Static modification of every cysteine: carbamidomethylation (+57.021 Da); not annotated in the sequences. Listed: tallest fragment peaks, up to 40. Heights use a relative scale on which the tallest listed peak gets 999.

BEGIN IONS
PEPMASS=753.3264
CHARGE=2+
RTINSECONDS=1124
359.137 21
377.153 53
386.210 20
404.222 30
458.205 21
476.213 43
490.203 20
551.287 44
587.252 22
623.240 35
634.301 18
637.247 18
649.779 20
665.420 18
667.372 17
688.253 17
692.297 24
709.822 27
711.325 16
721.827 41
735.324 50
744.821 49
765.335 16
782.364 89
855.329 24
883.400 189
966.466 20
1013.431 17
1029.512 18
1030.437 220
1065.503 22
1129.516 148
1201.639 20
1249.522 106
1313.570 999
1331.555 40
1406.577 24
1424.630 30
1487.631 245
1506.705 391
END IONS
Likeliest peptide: SSW(+15.99)VM(+15.99)TCAFEQK - 0.85
Mods: oxidation on W3 and oxidation on M5 | Theoretical neutral mass: 1504.6327 Da | Error: +3.7 ppm | Matched intensity: 64% | Bonds covered: 8 of 11 | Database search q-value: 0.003 | Precursor neutral mass: 1504.638 Da
Ion assignments:
359.14 → b3-H2O
377.15 → b3
386.21 → y3-H2O
404.22 → y3
458.21 → b4-H2O
476.21 → b4
551.29 → y4
623.24 → b5
709.82 → y11++
744.82 → prec-NH3++
765.34 → y6-NH3
782.36 → y6
883.40 → y7
1013.43 → y8-NH3
1030.44 → y8
1065.50 → y9-CH4SO
1129.52 → y9
1313.57 → y10-H2O
1331.56 → y10

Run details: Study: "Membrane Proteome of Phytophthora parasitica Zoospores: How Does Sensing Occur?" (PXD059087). The biological material was derived from Phytophthora nicotianae. The study asks which membrane proteins of Phytophthora parasitica zoospores could mediate environmental sensing, and whether they are polarized between flagella and cell body. Flagella and cell bodies were separated by vortexing, enriched for membrane proteins, gel-fractionated into bands and analysed by label-free LC-MS/MS in four biological replicates per fraction. Experimental condition: material: zoospore flagella membrane fraction; time: zoospore stage; medium: V8 liquid medium, then 2% water agar for 7 days, zoospores released in water; extract: membrane-enriched (Mem-PER), SDS-PAGE gel band in-gel tryptic digest. For digestion, trypsin was used. Acquisition instrument: timsTOF Pro.